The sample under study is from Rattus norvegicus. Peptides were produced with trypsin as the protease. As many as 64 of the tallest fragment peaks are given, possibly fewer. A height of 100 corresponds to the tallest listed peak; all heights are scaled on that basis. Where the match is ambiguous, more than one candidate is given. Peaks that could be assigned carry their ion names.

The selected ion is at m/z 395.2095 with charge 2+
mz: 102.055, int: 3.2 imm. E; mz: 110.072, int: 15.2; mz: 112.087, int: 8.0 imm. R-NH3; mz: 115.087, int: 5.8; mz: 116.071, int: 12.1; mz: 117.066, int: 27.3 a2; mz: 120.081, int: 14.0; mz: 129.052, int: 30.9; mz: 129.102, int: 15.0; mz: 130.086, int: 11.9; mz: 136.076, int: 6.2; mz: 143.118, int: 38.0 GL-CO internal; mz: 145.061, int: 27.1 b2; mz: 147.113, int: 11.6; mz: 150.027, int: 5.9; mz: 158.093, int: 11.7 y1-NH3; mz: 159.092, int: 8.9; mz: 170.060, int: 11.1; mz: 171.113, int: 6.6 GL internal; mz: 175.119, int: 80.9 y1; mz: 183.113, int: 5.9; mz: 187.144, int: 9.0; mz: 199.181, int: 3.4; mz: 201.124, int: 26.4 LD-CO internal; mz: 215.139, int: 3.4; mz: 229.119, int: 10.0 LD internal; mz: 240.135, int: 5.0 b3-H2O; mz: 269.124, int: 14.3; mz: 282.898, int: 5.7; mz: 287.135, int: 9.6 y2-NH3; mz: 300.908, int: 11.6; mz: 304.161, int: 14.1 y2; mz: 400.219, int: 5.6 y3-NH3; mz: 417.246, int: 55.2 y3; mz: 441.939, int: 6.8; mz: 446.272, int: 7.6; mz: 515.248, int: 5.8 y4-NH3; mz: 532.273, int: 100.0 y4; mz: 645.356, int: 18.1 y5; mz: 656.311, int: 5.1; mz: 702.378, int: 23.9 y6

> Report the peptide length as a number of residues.
The peptide is 7 residues long.

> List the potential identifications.
SGLDLER
Estimated probability: 99%
Could also be: none found

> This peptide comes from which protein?
Isovaleryl-CoA dehydrogenase, mitochondrial (Ivd, P12007), residues 279 to 285.

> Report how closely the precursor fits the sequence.
Taking 395.2087 as the calculated m/z, the error equals +2.0 ppm.